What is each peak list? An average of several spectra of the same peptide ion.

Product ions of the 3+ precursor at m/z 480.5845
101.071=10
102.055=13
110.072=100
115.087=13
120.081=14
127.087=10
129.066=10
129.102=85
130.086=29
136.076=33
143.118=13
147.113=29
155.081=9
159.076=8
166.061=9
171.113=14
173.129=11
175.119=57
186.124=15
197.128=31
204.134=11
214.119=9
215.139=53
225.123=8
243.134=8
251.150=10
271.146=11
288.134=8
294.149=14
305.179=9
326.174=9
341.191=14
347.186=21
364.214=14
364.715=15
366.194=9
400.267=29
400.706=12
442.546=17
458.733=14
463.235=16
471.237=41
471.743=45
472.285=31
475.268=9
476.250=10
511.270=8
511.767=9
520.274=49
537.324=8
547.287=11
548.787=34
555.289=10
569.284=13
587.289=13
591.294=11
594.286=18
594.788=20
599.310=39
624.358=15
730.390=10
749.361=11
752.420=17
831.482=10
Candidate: EITGPW[Trp->Kynurenin]QSHPKR, probability 0.99
Formula: C63H98N20O19 | Intensity explained: 42% | Bond coverage: 8 of 11
Labelled peaks:
m/z 101.07: immonium Q
m/z 102.06: a1+
m/z 110.07: immonium H
m/z 127.09: int. GP-CO
m/z 155.08: int. GP
m/z 159.08: int. TG
m/z 175.12: y1+
m/z 215.14: a2+
m/z 225.12: b2-H2O+
m/z 243.13: b2+
m/z 288.13: int. PW[Trp->Kynurenin]
m/z 326.17: b3-H2O+
m/z 366.19: y9+++
m/z 400.27: y3+
m/z 463.24: y7-NH3++
m/z 511.27: y8-H2O++
m/z 511.77: y8-NH3++
m/z 520.27: y8++
m/z 537.32: y4+
m/z 548.79: y9++
m/z 599.31: y10++
m/z 624.36: y5+
m/z 752.42: y6+

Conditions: Species sampled: Escherichia coli. Ions fragmented via HCD.